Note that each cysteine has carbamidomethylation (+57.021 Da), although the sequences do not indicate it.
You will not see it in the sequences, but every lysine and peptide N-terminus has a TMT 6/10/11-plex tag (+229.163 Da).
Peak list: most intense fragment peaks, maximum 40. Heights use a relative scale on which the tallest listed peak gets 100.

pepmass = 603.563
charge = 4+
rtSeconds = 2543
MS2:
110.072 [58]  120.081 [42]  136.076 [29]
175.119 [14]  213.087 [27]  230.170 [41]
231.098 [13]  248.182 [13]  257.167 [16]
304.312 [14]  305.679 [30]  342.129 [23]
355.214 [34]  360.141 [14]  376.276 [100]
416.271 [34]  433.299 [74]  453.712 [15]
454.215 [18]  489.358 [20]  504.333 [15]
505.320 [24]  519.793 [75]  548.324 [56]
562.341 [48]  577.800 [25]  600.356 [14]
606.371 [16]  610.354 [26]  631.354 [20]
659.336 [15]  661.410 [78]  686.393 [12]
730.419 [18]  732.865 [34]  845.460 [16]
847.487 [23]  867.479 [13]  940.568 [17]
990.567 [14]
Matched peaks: 376.276 (y1), 505.320 (y2), 606.371 (y3), 577.800 (y9^2), 659.336 (y10^2), 732.865 (y11^2), 416.271 (b2), 120.081 (imm(F)), 136.076 (imm(Y)), 230.170 (whole tag)
Best match: SVPM(ox)STVFYPSDGVATEK, carrying a sodium ion in place of a proton (+21.982 Da) at an undetermined site
Assignment confidence: very low, 35%
Could also be: something else (moderate, 65%)
Observed mass: 2410.223 Da

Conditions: Organism: Rattus norvegicus. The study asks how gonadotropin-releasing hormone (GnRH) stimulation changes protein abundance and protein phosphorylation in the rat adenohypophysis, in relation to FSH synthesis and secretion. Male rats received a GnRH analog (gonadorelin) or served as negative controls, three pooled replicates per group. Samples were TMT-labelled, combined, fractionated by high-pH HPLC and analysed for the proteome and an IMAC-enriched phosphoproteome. The sample: material: adenohypophysis; multiplexed conditions: negative control and GnRH (gonadorelin) treated. The proteins had been digested by trypsin. Mass spectrometer Q Exactive HF, fragmentation HCD.